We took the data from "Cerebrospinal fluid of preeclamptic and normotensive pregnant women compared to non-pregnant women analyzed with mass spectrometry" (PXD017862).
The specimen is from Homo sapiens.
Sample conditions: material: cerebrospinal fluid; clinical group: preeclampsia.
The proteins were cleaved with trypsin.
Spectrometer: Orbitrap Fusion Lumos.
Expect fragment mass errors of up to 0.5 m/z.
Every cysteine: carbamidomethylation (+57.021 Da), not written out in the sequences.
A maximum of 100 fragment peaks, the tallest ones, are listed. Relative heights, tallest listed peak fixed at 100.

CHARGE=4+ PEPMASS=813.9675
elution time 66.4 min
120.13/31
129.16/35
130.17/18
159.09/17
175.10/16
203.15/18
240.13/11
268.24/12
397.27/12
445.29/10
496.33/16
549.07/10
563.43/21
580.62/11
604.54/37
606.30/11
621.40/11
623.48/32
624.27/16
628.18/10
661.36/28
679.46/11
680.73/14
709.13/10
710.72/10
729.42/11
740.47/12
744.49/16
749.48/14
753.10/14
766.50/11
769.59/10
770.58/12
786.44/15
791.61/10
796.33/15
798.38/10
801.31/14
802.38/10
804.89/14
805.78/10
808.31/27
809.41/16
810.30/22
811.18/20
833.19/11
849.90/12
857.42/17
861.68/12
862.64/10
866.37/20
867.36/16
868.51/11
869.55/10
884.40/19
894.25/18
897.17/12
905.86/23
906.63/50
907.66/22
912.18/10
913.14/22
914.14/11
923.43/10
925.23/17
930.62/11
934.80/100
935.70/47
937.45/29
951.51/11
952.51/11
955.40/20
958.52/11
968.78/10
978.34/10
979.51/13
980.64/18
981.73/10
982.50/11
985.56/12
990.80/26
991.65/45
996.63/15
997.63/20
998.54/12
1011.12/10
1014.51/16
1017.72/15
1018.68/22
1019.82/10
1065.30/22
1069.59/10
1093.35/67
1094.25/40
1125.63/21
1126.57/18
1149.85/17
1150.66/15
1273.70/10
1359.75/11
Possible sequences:
#1 TTIEKPVWLGFLGPIIKAETGDKVYVHLK [confident]
Modifications: none
Error: +2.7 ppm
Bond coverage: 13 of 28
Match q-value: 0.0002
Source protein: Ceruloplasmin (CP, P00450)
Species: Homo sapiens
Stretches of unproven order: I3-E4, K5-V7, F11-L12, I16-K17, A18-Y25, H27-K29
Assigned peaks: {"397.27": "y(3)", "496.33": "y(4)", "1359.75": "y(12)", "801.31": "y(14) 2+", "857.42": "y(15) 2+", "604.54": "y(16) 3+", "934.80": "y(17) 2+", "623.48": "y(17) 3+", "1093.35": "y(20) 2+", "1149.85": "y(21) 2+", "203.15": "b(2)", "445.29": "b(4)", "769.59": "b(7)", "955.40": "b(8)", "1125.63": "b(10)", "563.43": "b(10) 2+", "770.58": "b(14) 2+", "129.16": "y(1)-H2O", "740.47": "y(6)-H2O", "175.10": "a(2)", "120.13": "imm. F", "159.09": "imm. W"}